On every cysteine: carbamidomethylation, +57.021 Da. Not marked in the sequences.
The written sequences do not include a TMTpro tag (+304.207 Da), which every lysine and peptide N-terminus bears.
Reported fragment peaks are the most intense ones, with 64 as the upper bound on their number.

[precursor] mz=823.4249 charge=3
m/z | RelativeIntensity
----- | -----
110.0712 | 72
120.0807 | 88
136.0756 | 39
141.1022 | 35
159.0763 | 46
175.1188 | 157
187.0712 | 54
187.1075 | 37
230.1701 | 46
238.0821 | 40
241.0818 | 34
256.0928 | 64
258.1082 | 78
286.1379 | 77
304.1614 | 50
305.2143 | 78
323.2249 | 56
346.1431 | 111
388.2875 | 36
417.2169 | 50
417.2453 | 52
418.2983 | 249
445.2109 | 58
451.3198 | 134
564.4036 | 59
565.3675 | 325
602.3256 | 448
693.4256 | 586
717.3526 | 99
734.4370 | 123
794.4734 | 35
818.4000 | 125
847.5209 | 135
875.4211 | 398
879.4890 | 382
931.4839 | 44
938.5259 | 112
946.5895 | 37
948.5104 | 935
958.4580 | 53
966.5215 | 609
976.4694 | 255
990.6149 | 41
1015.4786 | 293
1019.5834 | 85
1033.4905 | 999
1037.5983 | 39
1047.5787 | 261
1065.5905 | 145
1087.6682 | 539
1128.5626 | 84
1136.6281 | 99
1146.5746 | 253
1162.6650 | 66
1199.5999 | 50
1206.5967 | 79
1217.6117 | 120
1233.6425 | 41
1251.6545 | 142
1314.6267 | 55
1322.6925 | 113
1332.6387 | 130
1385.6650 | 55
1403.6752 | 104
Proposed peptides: {"LFQEGSVADALGTGTDGQIER": 0.99}
Formula: C99[13C]7H171N27[15N]2O38 | Error: +0.5 ppm | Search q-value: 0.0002 | Observed mass: 2467.253 Da | Order taken from the database: E4-G5, G17-Q18
Fragment annotation:
120.0807 → imm F
159.0763 → int GT
175.1188 → y1+
187.0712 → int EG
187.1075 → int SV
258.1082 → int QE
286.1379 → int VAD
304.1614 → y2+
305.2143 → whole tag
417.2453 → y3+
418.2983 → b1+
565.3675 → b2+
602.3256 → y5+
693.4256 → b3+
717.3526 → y6+
818.4000 → y7+
875.4211 → y8+
879.4890 → b5+
938.5259 → a6+
948.5104 → b6-H2O+
958.4580 → y9-H2O+
966.5215 → b6+
976.4694 → y9+
1015.4786 → y10-H2O+
1033.4905 → y10+
1037.5983 → a7+
1047.5787 → b7-H2O+
1065.5905 → b7+
1128.5626 → y11-H2O+
1136.6281 → b8+
1146.5746 → y11+
1199.5999 → y12-H2O+
1217.6117 → y12+
1233.6425 → b9-H2O+
1251.6545 → b9+
1314.6267 → y13-H2O+
1322.6925 → b10+
1332.6387 → y13+
1385.6650 → y14-H2O+
1403.6752 → y14+

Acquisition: The material is from Rattus norvegicus. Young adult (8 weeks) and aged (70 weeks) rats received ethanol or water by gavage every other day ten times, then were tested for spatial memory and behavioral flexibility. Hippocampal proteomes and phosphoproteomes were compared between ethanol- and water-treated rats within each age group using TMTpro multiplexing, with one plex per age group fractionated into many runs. Sample details: material: hippocampus; time: young adult (8 weeks old at start); tmt mix: ethanol gavage and water gavage rats; fraction: 22. Digestion enzyme: trypsin. Spectra from Q Exactive HF.